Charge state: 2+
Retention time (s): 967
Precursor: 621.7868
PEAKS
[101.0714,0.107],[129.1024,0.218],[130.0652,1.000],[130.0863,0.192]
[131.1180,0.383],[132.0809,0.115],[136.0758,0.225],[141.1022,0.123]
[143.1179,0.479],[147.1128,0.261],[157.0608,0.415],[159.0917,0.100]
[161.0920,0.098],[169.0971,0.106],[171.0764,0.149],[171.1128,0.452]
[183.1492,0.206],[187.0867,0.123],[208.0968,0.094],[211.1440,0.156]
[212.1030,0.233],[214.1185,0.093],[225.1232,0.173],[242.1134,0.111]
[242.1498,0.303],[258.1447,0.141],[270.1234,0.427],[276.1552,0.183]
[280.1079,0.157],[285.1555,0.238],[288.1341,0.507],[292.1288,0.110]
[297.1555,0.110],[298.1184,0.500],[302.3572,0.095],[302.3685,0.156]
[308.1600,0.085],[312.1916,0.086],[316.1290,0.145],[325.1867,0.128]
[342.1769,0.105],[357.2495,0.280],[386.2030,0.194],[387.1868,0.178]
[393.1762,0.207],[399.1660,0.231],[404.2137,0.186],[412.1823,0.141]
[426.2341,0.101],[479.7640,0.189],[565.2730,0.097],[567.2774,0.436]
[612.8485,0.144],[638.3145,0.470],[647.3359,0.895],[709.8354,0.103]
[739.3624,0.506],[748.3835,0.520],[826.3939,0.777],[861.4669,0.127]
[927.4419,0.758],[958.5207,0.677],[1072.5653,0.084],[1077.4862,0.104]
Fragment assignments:
101.0714 imm. Q
129.1024 y1-H2O
130.0863 y1-NH3
136.0758 imm. Y
147.1128 y1
159.0917 imm. W
258.1447 y2-H2O
276.1552 y2
288.1341 a2
298.1184 b2-H2O
316.1290 b2
386.2030 y3-H2O
387.1868 y3-NH3
399.1660 b3-H2O
404.2137 y3
567.2774 y4
638.3145 y5
739.3624 y6
826.3939 y7
927.4419 y8
Plausible peptides:
- EWTSTAYQEK (prob. 99%)
Molecular formula: C55H79N13O20
Error: +2.1 ppm
Explained intensity: 38%
Bond coverage: 8 of 9
Measured neutral mass: 1241.559 Da
Specificity: one end was not made by the enzyme

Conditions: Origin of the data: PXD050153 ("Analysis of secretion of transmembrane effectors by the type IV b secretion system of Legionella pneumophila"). Origin (species): Legionella pneumophila. Proteolytic enzyme: trypsin. These are HCD spectra acquired on Q Exactive.